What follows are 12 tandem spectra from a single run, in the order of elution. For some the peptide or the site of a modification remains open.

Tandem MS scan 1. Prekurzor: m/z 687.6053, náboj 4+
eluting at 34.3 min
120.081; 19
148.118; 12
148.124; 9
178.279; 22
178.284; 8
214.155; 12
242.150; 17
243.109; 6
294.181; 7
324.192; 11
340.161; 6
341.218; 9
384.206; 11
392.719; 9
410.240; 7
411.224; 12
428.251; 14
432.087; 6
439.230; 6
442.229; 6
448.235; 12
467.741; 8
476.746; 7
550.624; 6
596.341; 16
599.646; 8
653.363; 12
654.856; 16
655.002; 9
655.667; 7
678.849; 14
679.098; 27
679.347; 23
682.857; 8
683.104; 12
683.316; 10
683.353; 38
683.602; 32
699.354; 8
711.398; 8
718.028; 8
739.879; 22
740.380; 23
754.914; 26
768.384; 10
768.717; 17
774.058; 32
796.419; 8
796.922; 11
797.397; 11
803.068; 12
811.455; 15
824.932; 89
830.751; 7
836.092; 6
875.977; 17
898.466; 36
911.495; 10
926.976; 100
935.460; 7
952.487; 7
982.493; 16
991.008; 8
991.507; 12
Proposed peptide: QLVSPAGNQGFGLNAEEENKEIKFK
Confidence: 0.99
PTMs: none; Intensity explained: 63%; Bonds covered: 13 of 24; Precursor neutral mass: 2746.392 Da; Residues the ladder does not order: Q1-L2, P5-A6, A15-K23, F24-K25
Assignments: 294.181 is y2 | 682.857 is y11++ | 739.879 is y12++ | 796.419 is y13++ | 824.932 is y14++ | 898.466 is y15++ | 926.976 is y16++ | 991.008 is y17++ | 718.028 is y19+++ | 774.058 is y21+++ | 803.068 is y22+++ | 836.092 is y23+++ | 242.150 is b2 | 341.218 is b3 | 428.251 is b4 | 596.341 is b6 | 653.363 is b7 | 952.487 is b10 | 982.493 is y17-NH3++ | 324.192 is b3-NH3 | 410.240 is b4-H2O | 411.224 is b4-NH3 | 935.460 is b10-NH3 | 214.155 is a2 | 683.104 is prec-H2O++++ | 683.353 is prec-NH3++++ | 243.109 is internal NQ | 340.161 is internal PAGN | 120.081 is imm. F | 683.602 is prec-NH3++++ iso1 | 740.380 is y12++ iso1 | 796.922 is y13++ iso1 | 991.507 is y17++ iso1

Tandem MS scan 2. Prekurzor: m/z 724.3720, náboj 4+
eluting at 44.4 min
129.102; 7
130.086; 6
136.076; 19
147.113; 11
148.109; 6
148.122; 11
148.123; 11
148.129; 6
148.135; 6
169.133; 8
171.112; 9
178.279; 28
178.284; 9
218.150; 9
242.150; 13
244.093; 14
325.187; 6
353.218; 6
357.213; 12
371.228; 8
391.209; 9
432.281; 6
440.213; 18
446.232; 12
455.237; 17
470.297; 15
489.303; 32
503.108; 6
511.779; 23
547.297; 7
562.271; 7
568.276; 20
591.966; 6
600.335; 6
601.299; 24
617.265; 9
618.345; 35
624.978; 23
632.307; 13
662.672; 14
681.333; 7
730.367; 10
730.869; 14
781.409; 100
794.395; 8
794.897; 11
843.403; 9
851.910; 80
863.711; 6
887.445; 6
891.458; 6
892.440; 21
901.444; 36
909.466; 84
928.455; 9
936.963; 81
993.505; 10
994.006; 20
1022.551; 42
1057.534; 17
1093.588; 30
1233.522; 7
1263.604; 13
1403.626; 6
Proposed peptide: IGSLVSQC[+71.0371]M[+15.9949]KEPVQDVAIQYEGTIAK
Confidence: 0.90
Precursor neutral mass: 2893.459 Da
Assignments: 147.113 is y1 | 218.150 is y2 | 432.281 is y4 | 489.303 is y5 | 618.345 is y6 | 781.409 is y7 | 391.209 is y7++ | 909.466 is y8 | 455.237 is y8++ | 1022.551 is y9 | 511.779 is y9++ | 1093.588 is y10 | 547.297 is y10++ | 171.112 is b2 | 371.228 is b4 | 470.297 is b5 | 1263.604 is b11 | 632.307 is b11++ | 730.367 is b13++ | 794.395 is b14++ | 851.910 is b15++ | 901.444 is b16++ | 936.963 is b17++ | 993.505 is b18++ | 1057.534 is b19++ | 129.102 is y1-H2O | 130.086 is y1-NH3 | 600.335 is y6-H2O | 891.458 is y8-H2O | 892.440 is y8-NH3 | 446.232 is y8-H2O++ | 353.218 is b4-H2O | 843.403 is b15-NH3++ | 928.455 is b17-NH3++ | 242.150 is internal IQ | 244.093 is internal QD | 325.187 is internal PVQ | 357.213 is internal GSLV | 440.213 is internal PVQD | 136.076 is imm. Y | 730.869 is b13++ iso1 | 794.897 is b14++ iso1 | 994.006 is b18++ iso1

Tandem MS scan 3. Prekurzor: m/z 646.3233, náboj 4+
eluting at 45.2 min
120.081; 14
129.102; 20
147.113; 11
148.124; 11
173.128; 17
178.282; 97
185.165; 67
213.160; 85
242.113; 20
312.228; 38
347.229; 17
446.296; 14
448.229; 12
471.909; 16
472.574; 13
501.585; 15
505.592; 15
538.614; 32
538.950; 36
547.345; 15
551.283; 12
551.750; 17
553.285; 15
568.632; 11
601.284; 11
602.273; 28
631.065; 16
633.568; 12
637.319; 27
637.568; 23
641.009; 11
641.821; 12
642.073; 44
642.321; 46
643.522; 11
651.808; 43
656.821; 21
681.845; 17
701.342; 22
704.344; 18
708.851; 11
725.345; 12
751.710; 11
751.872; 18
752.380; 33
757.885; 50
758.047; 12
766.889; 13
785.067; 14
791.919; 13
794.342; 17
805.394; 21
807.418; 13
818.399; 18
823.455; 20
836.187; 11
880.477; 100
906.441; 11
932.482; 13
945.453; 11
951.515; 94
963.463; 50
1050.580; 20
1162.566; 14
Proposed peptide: ISDVM(ox)TKEELVTASVGTTLDEAEK
Confidence: 0.90
PTMs: oxidation on M5; Intensity explained: 20%; Bonds covered: 7 of 23; Precursor neutral mass: 2581.264 Da; Residues the ladder does not order: I1-L10, V11-T12, A13-V15, L19-E23
Assignments: 147.113 is y1 | 704.344 is y6 | 805.394 is y7 | 906.441 is y8 | 963.463 is y9 | 1162.566 is b10 | 681.845 is b12++ | 129.102 is y1-H2O | 945.453 is y9-H2O | 708.851 is b13-NH3++ | 751.872 is b14-H2O++ | 173.128 is a2 | 641.821 is prec-H2O++++ | 642.073 is prec-NH3++++ | 642.321 is prec-NH3++++ iso1

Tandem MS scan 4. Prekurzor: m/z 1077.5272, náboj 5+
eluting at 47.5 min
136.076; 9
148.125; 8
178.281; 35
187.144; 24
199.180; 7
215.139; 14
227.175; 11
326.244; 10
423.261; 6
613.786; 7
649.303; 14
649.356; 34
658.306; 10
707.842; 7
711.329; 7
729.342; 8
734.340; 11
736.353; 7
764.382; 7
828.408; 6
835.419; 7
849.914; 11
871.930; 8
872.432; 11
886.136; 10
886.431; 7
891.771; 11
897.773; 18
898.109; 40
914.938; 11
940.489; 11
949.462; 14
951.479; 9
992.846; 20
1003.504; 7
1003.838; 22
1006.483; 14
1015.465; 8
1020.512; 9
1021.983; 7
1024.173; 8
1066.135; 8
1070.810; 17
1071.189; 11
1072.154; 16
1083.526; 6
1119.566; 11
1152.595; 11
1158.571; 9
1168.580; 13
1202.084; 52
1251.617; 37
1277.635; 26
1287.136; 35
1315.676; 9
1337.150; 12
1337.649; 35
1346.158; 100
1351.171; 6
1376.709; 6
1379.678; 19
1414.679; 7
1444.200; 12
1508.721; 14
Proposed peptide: no confident match
Precursor neutral mass: 5382.600 Da

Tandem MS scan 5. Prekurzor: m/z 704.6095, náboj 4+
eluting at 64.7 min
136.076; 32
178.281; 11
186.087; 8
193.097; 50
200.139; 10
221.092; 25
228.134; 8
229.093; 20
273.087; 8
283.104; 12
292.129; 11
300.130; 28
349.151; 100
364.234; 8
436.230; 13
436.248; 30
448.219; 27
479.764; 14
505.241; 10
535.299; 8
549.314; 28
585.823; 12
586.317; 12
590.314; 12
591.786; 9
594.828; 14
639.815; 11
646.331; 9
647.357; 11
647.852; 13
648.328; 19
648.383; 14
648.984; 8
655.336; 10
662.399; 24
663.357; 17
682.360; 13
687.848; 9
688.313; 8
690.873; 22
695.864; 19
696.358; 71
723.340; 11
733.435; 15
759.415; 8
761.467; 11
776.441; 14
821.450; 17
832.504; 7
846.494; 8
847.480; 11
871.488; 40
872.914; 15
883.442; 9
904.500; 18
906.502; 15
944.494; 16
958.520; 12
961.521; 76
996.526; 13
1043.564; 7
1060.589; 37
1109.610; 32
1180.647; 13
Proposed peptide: QFLGQMDKPDVDAIEGLSPAISIDQK
Confidence: 0.60
Precursor neutral mass: 2814.409 Da
Assignments: 590.314 is y5 | 871.488 is y8 | 436.248 is y8++ | 958.520 is y9 | 479.764 is y9++ | 723.340 is b13++ | 872.914 is b16++ | 688.313 is b6-NH3

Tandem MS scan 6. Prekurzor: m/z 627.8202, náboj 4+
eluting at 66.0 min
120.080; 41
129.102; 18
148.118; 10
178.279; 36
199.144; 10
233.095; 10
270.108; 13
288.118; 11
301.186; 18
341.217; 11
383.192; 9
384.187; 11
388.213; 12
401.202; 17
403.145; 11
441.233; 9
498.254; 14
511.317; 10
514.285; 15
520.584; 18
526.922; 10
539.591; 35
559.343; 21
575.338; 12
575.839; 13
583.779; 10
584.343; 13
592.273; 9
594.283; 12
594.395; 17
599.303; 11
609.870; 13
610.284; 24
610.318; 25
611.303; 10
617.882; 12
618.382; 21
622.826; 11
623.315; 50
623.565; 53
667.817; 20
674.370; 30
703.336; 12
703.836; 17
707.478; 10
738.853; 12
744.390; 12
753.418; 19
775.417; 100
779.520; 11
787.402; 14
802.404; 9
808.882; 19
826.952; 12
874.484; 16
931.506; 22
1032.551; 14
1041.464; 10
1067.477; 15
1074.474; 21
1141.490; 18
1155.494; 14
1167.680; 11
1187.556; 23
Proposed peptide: MEDLVKGDDAIFAATGVTDGELLK
Confidence: 0.90
PTMs: none; Intensity explained: 48%; Bonds covered: 11 of 23; Precursor neutral mass: 2507.252 Da; Residues the ladder does not order: M1-D9, G20-K24
Assignments: 559.343 is y5 | 674.370 is y6 | 775.417 is y7 | 388.213 is y7++ | 874.484 is y8 | 931.506 is y9 | 1032.551 is y10 | 753.418 is y15++ | 1074.474 is b10 | 1187.556 is b11 | 594.283 is b11++ | 667.817 is b12++ | 703.336 is b13++ | 738.853 is b14++ | 129.102 is y1-H2O | 808.882 is b16-H2O++ | 233.095 is a2 | 623.315 is prec-H2O++++ | 623.565 is prec-NH3++++ | 403.145 is internal TDGE | 120.080 is imm. F | 703.836 is b13++ iso1

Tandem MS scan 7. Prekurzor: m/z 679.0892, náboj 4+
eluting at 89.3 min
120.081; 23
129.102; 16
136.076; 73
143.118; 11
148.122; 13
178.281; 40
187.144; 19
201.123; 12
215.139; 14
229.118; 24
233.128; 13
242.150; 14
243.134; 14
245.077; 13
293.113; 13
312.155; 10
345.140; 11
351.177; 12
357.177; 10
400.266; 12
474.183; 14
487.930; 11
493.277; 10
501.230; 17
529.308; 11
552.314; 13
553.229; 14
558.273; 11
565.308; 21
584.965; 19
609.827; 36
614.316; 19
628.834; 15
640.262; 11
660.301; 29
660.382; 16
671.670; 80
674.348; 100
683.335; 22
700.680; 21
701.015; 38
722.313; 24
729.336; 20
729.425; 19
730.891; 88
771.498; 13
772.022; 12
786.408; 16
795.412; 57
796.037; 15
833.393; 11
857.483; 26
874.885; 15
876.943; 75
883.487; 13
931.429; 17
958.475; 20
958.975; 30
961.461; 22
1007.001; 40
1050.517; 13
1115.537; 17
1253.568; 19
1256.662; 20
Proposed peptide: LDGQSLSPYYELEDFVQSLEKPR
Confidence: 0.99
PTMs: none; Intensity explained: 68%; Bonds covered: 15 of 22; Precursor neutral mass: 2712.328 Da; Residues the ladder does not order: L1-D2, G3-S5, F15-V16, S18-L19, K21-R23
Assignments: 400.266 is y3 | 529.308 is y4 | 729.425 is y6 | 857.483 is y7 | 552.314 is y9++ | 609.827 is y10++ | 674.348 is y11++ | 730.891 is y12++ | 795.412 is y13++ | 876.943 is y14++ | 584.965 is y14+++ | 958.475 is y15++ | 1007.001 is y16++ | 671.670 is y16+++ | 1050.517 is y17++ | 700.680 is y17+++ | 229.118 is b2 | 501.230 is b5 | 614.316 is b6 | 961.461 is b9 | 1253.568 is b11 | 786.408 is y13-H2O++ | 683.335 is b7-H2O | 201.123 is a2 | 215.139 is internal EL-CO | 243.134 is internal EL | 245.077 is internal ED | 293.113 is internal YE | 553.229 is internal PYYE | 120.081 is imm. F | 136.076 is imm. Y | 701.015 is y17+++ iso1 | 958.975 is y15++ iso1

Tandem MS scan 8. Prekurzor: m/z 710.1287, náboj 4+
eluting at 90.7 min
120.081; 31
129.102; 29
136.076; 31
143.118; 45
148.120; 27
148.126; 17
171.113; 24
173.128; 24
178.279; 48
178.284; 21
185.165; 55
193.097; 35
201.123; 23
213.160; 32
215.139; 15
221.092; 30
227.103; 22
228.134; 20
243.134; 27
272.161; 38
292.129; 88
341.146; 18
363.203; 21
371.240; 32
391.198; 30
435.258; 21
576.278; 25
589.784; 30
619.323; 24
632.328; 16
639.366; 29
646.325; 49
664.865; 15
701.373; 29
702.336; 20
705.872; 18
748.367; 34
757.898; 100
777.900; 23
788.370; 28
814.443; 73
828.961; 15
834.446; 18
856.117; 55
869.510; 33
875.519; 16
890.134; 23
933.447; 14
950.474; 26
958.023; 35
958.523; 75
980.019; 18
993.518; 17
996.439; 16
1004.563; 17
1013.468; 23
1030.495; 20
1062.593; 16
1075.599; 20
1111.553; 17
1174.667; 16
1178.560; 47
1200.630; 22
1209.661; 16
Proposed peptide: GLTPEEILEEVLGEKPEILETM(ox)PVR
Confidence: 0.90
PTMs: oxidation on M22; Intensity explained: 27%; Bonds covered: 10 of 24; Precursor neutral mass: 2836.486 Da; Residues the ladder does not order: G1-L2, P4-E10, G13-E14, P16-L19, T21-M22, P23-R25
Assignments: 371.240 is y3 | 619.323 is y5 | 748.367 is y6 | 1200.630 is y10 | 664.865 is y11++ | 757.898 is y13++ | 814.443 is y14++ | 856.117 is y22+++ | 171.113 is b2 | 272.161 is b3 | 1111.553 is b10 | 980.019 is b18-H2O++ | 143.118 is a2 | 705.872 is prec-NH3++++

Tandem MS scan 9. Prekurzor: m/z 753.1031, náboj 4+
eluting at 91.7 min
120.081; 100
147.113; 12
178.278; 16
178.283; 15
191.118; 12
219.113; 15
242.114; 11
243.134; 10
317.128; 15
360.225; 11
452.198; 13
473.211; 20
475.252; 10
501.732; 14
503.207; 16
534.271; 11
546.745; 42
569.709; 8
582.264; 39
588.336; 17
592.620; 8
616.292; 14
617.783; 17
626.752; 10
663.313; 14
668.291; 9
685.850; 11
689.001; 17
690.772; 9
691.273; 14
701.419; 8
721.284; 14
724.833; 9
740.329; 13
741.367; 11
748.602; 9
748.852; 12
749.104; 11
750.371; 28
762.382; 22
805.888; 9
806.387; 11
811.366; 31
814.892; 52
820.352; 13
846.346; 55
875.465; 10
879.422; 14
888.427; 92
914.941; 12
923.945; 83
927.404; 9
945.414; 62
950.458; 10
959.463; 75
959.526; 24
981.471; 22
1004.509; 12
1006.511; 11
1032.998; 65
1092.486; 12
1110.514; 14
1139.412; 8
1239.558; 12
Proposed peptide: C[+71.0371]AAWIDDVFAAFEETDHTNTLLDNVK
Confidence: 0.90
Precursor neutral mass: 3008.383 Da
Assignments: 147.113 is y1 | 360.225 is y3 | 475.252 is y4 | 588.336 is y5 | 701.419 is y6 | 685.850 is y12++ | 750.371 is y13++ | 814.892 is y14++ | 888.427 is y15++ | 592.620 is y15+++ | 923.945 is y16++ | 959.463 is y17++ | 1032.998 is y18++ | 689.001 is y18+++ | 317.128 is b3 | 503.207 is b4 | 616.292 is b5 | 846.346 is b7 | 945.414 is b8 | 1092.486 is b9 | 741.367 is y13-H2O++ | 805.888 is y14-H2O++ | 879.422 is y15-H2O++ | 914.941 is y16-H2O++ | 950.458 is y17-H2O++ | 927.404 is b8-H2O | 748.602 is prec-H2O++++ | 748.852 is prec-NH3++++ | 191.118 is internal FA-CO | 219.113 is internal FA | 120.081 is imm. F | 749.104 is prec-NH3++++ iso1 | 806.387 is y14-H2O++ iso1

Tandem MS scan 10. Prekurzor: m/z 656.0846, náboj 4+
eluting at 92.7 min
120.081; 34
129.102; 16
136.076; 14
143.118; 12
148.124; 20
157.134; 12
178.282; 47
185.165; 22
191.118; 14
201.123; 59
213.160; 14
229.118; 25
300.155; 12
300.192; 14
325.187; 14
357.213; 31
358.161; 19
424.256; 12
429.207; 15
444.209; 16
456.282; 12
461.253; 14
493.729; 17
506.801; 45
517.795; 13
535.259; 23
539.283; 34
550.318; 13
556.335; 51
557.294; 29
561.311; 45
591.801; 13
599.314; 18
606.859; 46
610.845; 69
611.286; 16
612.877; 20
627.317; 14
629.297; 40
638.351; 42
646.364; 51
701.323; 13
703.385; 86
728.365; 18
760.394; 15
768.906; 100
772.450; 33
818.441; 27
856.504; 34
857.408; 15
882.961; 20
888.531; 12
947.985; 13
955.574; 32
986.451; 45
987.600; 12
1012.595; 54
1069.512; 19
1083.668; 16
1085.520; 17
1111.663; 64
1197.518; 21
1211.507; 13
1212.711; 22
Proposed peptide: unassigned
Precursor neutral mass: 2620.309 Da

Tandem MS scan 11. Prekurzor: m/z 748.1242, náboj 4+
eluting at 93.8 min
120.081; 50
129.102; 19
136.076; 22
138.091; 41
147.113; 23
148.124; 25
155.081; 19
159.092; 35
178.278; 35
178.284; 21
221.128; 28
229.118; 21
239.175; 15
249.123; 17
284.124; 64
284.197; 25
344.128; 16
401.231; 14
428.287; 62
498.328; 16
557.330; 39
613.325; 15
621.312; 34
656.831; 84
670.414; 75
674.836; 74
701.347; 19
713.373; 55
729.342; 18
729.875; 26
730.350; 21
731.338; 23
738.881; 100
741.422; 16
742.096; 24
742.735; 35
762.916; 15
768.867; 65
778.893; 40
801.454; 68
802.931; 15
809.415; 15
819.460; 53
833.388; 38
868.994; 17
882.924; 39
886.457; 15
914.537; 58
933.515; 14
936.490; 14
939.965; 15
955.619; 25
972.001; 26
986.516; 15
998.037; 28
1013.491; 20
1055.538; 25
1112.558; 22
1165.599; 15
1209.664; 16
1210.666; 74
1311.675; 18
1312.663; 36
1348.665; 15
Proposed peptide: ANGDSIGGIVEVIVEGMPVGVGSYVHYDR
Confidence: 0.60
Precursor neutral mass: 2988.468 Da
Assignments: 1348.665 is y12 | 674.836 is y12++ | 768.867 is y14++ | 833.388 is y15++ | 882.924 is y16++ | 1013.491 is b11 | 1112.558 is b12 | 136.076 is imm. Y

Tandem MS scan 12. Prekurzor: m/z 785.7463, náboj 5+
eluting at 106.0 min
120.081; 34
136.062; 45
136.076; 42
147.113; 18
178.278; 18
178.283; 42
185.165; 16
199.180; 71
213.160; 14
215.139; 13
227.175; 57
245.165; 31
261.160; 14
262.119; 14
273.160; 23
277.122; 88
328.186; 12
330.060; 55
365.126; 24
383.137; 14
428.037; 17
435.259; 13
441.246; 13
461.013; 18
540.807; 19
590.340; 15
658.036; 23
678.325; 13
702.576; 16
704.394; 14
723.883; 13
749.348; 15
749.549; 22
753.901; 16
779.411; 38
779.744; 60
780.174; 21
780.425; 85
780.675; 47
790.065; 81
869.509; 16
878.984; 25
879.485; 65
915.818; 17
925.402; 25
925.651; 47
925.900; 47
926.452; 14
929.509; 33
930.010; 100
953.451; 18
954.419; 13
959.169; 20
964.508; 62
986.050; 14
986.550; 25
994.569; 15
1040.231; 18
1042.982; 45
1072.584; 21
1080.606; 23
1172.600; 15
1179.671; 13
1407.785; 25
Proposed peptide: no confident match
Precursor neutral mass: 3923.695 Da

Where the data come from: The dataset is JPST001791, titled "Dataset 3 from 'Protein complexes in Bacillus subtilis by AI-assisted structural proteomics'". The sample originates from Bacillus subtilis subsp. subtilis str. 168. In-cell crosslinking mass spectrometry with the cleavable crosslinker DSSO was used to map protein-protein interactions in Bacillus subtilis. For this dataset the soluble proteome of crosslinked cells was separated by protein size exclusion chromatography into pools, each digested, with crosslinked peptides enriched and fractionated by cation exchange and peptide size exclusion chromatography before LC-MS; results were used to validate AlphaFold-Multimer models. The sample: strain: 168; material: cells, soluble proteome; treatment: in-cell crosslinking with DSSO; extract: crosslinked peptides enriched by cation exchange and size exclusion chromatography. The digesting enzyme was trypsin. Mass spectrometer: Orbitrap Fusion Lumos.